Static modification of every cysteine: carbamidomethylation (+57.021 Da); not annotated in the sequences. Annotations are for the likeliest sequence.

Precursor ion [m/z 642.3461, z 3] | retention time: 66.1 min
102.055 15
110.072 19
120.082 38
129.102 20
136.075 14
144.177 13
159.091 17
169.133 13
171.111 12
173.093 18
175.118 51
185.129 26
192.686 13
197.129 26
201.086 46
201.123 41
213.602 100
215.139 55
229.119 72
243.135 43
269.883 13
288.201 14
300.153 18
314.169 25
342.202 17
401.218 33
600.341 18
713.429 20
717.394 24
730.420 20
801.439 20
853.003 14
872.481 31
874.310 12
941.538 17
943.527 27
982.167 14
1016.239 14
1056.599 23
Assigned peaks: {"215.139": "a2", "175.118": "y1", "243.135": "b2", "401.218": "y3", "314.169": "b3", "713.429": "y6", "300.153": "internal-IAD", "600.341": "y5", "941.538": "y8", "102.055": "immonium E"}
Plausible peptides:
* IEAEIADLEDILAKPER (90%)
Monoisotopic mass: 1924.0153 Da
Precursor mass error: +0.6 ppm
Intensity explained: 29%
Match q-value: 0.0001
Observed mass: 1924.016 Da
Residues whose order the peaks leave open: I1-E2, E4-E9, D10-I11, A13-K14, P15-E16
Probable co-eluting peptide: VELAAALEALER (2+, m/z 642.86): b2 229.119, b3 342.202, y7 801.439, y8 872.481, y10 1056.599

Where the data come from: Material from Mycobacterium tuberculosis was analysed. Recorded for this sample: material: cells; medium: Middlebrook 7H9 with OADC; extract: whole-cell lysate, in-gel trypsin digest. Protease for the digest: trypsin. Instrument = Q Exactive.